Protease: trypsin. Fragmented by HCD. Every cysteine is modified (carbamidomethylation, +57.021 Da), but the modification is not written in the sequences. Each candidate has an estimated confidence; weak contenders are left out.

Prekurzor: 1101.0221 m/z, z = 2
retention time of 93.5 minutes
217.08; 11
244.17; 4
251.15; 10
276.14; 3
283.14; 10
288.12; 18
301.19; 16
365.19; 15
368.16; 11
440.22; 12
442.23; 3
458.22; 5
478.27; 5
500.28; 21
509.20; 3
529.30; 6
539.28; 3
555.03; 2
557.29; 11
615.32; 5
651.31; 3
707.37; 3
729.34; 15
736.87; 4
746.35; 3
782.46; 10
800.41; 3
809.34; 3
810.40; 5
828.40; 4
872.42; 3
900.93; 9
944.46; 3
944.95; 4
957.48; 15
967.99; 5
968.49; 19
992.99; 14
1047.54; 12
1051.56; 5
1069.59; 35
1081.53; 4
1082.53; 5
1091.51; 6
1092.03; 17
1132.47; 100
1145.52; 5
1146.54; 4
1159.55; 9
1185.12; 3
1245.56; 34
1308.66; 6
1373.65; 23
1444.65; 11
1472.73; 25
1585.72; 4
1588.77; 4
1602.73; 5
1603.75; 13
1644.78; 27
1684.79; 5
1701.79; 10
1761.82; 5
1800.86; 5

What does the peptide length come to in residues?
It contains 21 residues.

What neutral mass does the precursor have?
Using (m/z − 1.00728) × 2, the mass is 2200.030 Da.

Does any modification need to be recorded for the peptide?
Nope.

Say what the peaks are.
244.17 is y2 +PK | 301.19 is y3 +G | 500.28 is y5 +AQ | 615.32 is y6 +D | 746.35 is y7 +M | 1132.47 is y10 +PCE | 1245.56 is y11 +L | 1373.65 is y12 +K | 1472.73 is y13 +V | 736.87 is y13++ | 1644.78 is y15 +GD | 872.42 is y16++ +V | 1800.86 is y17 +G | 900.93 is y17++ | 957.48 is y18++ +L | 992.99 is y19++ +A | 217.08 is b2 +SE | 288.12 is b3 +A | 458.22 is b5 +LG | 557.29 is b6 +V | 729.34 is b8 +GD | 828.40 is b9 +V | 1069.59 is b11 +KL | 1701.79 is b16 | 440.22 is b5-H2O | 539.28 is b6-H2O | 810.40 is b9-H2O | 1051.56 is b11-H2O | 1308.66 is b13-H2O | 529.30 is a6 | 1092.03 is parent-H2O++

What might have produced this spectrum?
SEALGVGDVKLPCEMDAQGPK (prob. 90%)

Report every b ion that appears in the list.
b2, b3, b5, b6, b8, b9, b11 and b16.

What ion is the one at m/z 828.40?
m/z 828.40 is labelled b9, which refers to the first 9 residues (SEALGVGDV), charge 1+.